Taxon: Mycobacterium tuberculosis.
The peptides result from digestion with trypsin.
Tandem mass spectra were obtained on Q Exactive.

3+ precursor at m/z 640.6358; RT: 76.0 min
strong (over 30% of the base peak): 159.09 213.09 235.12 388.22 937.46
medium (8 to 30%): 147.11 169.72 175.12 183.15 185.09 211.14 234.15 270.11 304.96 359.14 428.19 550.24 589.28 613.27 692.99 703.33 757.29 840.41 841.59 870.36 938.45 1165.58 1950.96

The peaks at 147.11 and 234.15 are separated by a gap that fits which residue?
gap=87.04; residue=serine (S); residue mass=87.03

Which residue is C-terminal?
Lysine, K.

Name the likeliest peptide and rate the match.
LPDGWDADLPHWEPGSK
Estimated confidence: very strong, 99%

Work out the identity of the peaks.
147.11 (y1); 234.15 (y2); 388.22 (y4); 703.33 (y6); 840.41 (y7); 937.46 (y8); 1165.58 (y10); 211.14 (b2); 870.36 (b8); 183.15 (a2); 185.09 (internal PD-CO); 213.09 (internal PD); 235.12 (internal PH); 270.11 (internal PDG); 359.14 (internal DGW); 550.24 (internal PHWE); 159.09 (imm. W)